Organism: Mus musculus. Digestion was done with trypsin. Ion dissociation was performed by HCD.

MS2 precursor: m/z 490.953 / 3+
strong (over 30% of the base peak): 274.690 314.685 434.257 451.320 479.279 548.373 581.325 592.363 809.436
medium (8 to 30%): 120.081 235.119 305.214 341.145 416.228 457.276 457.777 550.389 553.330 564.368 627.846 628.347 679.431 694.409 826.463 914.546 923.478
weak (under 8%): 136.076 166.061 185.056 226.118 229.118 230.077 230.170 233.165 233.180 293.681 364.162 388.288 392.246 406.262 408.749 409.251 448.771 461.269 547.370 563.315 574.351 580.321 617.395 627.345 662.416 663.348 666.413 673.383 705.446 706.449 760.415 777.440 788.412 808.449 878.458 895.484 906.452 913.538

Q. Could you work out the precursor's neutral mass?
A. Take the m/z, subtract 1.00728, multiply what remains by 3, and you get 1469.837 Da.

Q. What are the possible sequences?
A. [+304.2071]-EFIDNPK[+304.2071], 0.98

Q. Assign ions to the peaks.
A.
581.325 b2
548.373 y2
274.690 y2++
451.320 y1
809.436 b4
434.257 b1
694.409 b3
120.081 imm. F
923.478 b5
305.214 cleaved tag
553.330 a2
666.413 a3
229.118 internal ID
777.440 y4
563.315 b2-H2O
230.077 internal DN
760.415 y4-NH3
662.416 y3
906.452 b5-NH3
895.484 a5
406.262 a1
Likely interfering peptide: [+304.2071]-SSIIPQDPHEVK[+304.2071]/4 at m/z 490.29, with b2 479.279, y2 550.389, b3 592.363, y3 679.431, b4 705.446, y5 913.538